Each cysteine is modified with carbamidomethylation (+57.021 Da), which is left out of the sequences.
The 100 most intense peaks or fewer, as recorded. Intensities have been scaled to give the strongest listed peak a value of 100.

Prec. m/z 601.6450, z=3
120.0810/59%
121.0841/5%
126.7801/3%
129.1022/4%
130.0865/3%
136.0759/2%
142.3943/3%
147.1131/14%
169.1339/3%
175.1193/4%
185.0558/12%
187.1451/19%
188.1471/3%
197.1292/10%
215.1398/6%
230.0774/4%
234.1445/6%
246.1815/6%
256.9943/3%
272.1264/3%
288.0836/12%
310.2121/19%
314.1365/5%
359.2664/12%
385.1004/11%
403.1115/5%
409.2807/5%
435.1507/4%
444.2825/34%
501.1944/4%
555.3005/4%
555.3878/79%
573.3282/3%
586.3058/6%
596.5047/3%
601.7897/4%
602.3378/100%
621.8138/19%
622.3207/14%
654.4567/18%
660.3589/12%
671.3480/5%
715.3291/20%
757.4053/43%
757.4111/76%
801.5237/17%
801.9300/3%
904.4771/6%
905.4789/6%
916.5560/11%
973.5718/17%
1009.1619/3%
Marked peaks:
- y1, 147.1131
- y2, 234.1445
- y4, 444.2825
- y5, 573.3282
- y6, 660.3589
- y7, 757.4111
- y8, 904.4771
- b2, 215.1398
- b7, 715.3291
- y1-H2O, 129.1022
- y1-NH3, 130.0865
- b2-H2O, 197.1292
- a2, 187.1451
- internal ND, 230.0774
- internal AEA, 272.1264
- internal PSE, 314.1365
- imm. F, 120.0810
- imm. F 13C, 121.0841
- a2 13C, 188.1471
- y8 13C, 905.4789
Sequence: TLAEANDLAFPSEPLSK (99%)
Mods: none
Molecular formula: C80H127N19O28
Error: +1.9 ppm
Bond coverage: 9 of 16
Organism: Spodoptera frugiperda
Measured neutral mass: 1801.913 Da
Order taken from the database: T1-L2, A3-D7, L8-A9, P14-L15

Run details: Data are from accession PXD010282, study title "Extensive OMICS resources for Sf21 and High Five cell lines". The study's record names Spodoptera frugiperda and Trichoplusia ni. Sample conditions: strain: High Five; material: cells; extract: tryptic peptides, high pH reversed-phase prefractionated; method: MaxQuant Andromeda peak list, HCD FTMS. Enzyme: trypsin. Fragments with a clear isotope pattern were recalculated as singly charged ions.